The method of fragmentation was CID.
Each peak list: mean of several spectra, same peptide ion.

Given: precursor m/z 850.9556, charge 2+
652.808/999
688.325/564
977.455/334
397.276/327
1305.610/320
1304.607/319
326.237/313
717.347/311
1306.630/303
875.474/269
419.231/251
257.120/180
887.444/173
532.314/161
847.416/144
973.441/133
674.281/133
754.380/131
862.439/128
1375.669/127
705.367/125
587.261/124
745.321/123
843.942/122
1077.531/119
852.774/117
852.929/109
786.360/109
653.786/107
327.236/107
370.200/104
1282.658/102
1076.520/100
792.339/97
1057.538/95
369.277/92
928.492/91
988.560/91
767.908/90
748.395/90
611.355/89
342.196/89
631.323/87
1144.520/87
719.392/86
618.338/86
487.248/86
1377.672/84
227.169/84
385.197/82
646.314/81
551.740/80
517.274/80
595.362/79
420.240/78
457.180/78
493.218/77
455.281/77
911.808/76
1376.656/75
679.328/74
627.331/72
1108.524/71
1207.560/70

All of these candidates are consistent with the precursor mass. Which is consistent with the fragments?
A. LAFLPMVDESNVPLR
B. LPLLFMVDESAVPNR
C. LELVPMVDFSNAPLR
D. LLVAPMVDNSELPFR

D, peptide LLVAPMVDNSELPFR.

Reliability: secure
Ions assigned: 419.231 (y3); 532.314 (y4); 748.395 (y6); 862.439 (y7); 977.455 (y8); 1076.520 (y9); 1207.560 (y10); 1304.607 (y11); 652.808 (y11(2+)); 1375.669 (y12); 688.325 (y12(2+)); 227.169 (b2); 326.237 (b3); 397.276 (b4); 1282.658 (b12); 679.328 (y12-H2O(2+)); 369.277 (a4); 487.248 (ELPF internal); 327.236 (b3 M+1); 420.240 (y3 M+1); 1077.531 (y9 M+1); 1305.610 (y11 M+1); 1306.630 (y11 M+2); 1376.656 (y12 M+1); 1377.672 (y12 M+2)